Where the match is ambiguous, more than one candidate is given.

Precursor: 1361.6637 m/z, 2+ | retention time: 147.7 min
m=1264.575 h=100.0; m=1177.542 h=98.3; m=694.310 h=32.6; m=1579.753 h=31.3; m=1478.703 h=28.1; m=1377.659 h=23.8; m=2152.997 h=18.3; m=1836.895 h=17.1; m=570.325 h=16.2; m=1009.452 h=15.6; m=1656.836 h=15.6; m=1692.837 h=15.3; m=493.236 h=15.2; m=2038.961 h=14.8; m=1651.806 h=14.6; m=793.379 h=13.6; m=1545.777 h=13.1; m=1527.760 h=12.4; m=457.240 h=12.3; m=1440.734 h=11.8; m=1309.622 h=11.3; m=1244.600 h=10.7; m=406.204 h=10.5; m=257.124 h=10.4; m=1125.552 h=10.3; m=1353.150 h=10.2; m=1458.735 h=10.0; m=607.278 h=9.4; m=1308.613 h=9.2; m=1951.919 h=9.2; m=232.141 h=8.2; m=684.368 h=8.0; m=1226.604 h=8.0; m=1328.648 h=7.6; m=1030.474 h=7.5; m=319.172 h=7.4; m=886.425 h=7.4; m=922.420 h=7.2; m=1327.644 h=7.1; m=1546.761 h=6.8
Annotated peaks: y2 +GR 232.14, y3 +S 319.17, y4 +S 406.20, y5 +S 493.24, y6 +N 607.28, y7 +S 694.31, y8 +V 793.38, y9 +E 922.42, y10 +S 1009.45, y12 +PA 1177.54, y13 +S 1264.58, y14 +L 1377.66, y15 +T 1478.70, y16 +T 1579.75, y17 +L 1692.84, y19 +GS 1836.90, y20 +D 1951.92, y21 +S 2038.96, y22 +N 2153.00, b4 457.24, b5 +L 570.33, b6 +N 684.37, b8 +SD 886.43, b10 +GS 1030.47, b12 +LT 1244.60, b14 +TL 1458.74, b15 +S 1545.78, y26-NH3++ 1309.62, b11-H2O 1125.55, b12-H2O 1226.60, b13-H2O 1327.64, b14-H2O 1440.73, b15-H2O 1527.76, precursor-NH3++ 1353.15, int QQ 257.12, b13-H2O iso1 1328.65
Suggested sequence: SIQQLNSDGSLTTLSPASEVSNSSSGR (prob. 0.99)
Modifications: none
Chemical formula: C109H184N34O47
Theoretical neutral mass: 2721.3053 Da
Neutral mass: 2721.313 Da

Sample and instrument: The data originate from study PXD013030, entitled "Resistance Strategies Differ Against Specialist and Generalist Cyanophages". Recorded for this sample: organism: Synechococcus; treatment: uninfected. Proteolysis: trypsin. Fragmentation: HCD; instrument: Q Exactive.